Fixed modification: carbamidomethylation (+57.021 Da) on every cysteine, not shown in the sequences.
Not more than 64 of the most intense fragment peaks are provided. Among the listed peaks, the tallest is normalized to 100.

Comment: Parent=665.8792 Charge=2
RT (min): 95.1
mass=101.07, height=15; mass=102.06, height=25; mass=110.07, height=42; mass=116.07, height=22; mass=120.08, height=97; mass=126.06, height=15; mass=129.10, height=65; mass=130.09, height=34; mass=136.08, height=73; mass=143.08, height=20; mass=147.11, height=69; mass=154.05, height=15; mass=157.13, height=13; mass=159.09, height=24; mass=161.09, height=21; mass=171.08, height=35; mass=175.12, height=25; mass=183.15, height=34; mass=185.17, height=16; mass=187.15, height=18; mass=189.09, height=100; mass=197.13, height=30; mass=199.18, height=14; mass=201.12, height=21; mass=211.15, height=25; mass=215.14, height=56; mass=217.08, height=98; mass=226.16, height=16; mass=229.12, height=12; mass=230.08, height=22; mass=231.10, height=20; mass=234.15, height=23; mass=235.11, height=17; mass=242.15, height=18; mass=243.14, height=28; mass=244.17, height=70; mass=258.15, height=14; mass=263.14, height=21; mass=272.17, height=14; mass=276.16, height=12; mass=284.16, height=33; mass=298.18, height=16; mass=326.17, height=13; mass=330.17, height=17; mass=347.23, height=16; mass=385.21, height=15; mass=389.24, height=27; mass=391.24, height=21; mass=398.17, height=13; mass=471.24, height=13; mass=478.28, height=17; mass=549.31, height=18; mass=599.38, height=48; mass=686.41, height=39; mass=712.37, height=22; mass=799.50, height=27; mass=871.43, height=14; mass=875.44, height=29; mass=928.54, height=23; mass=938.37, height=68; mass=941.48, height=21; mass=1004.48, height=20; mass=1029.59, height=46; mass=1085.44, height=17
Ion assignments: 147.11: y1 +K, 276.16: y2 +E, 389.24: y3 +L, 599.38: y5 +PI, 686.41: y6 +S, 799.50: y7 +L, 928.54: y8 +E, 1029.59: y9 +T, 189.09: b2 +ST, 129.10: y1-H2O, 130.09: y1-NH3, 258.15: y2-H2O, 171.08: b2-H2O, 284.16: b3-H2O, 385.21: b4-H2O, 161.09: a2, 298.18: internal LSP, 330.17: internal ELS, 102.06: Imm-E
Candidate: STITELSPILEK (99%)
Molecular formula: C59H103N13O21
Calculated mass: 1329.7391 Da
Bonds covered: 9 of 11
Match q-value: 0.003
Protein: Protein phosphatase 2A structural subunit (TPD3, Q5ADN1)
Location: 364-375
Species: Candida albicans
Neutral mass: 1329.744 Da

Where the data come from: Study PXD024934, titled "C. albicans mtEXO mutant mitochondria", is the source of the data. The analysed material came from Candida albicans. Proteins were cut into peptides with trypsin. Note that the data were acquired on LTQ Orbitrap Elite with HCD fragmentation.